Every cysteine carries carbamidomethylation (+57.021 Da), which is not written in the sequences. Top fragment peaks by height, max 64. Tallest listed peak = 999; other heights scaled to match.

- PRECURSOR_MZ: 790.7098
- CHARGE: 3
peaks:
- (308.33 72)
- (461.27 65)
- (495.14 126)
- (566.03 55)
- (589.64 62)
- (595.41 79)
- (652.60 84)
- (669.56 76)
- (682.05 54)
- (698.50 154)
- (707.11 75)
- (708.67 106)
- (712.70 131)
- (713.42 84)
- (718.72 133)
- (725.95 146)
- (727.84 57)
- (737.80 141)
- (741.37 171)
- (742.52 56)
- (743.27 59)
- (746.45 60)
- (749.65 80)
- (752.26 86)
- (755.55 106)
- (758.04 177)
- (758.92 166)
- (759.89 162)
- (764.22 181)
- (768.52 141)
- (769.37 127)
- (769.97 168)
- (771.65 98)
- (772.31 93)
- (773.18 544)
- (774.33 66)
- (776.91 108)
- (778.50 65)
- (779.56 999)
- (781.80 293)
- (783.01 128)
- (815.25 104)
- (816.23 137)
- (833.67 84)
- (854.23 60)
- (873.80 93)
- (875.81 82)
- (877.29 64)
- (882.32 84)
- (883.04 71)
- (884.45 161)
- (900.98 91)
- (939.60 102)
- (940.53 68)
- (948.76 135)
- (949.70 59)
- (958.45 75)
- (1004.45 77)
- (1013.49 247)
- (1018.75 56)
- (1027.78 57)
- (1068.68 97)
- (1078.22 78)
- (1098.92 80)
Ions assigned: 308.33 y5 2+, 595.41 y10 2+, 708.67 y12 2+, 758.04 y13 2+, 884.45 y15 2+, 948.76 y16 2+, 1013.49 y17 2+, 741.37 b6, 742.52 b6 isotope
Potential peptides:
1. CGQEEHDVLLSNEEDRKVGR	99%
Elemental formula: C95H156N32O37S
Monoisotopic mass: 2369.1030 Da
Intensity explained: 15%
Observed mass: 2369.108 Da

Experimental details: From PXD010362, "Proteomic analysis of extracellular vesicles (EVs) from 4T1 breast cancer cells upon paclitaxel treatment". The sample was obtained from Mus musculus. The sample: strain: 4T1; material: extracellular vesicles; treatment: vehicle (cremophor); time: 72 h; medium: EV-depleted medium with 5% FBS. The instrument was LTQ Orbitrap Elite. Fragment m/z values are accurate only to about 0.5.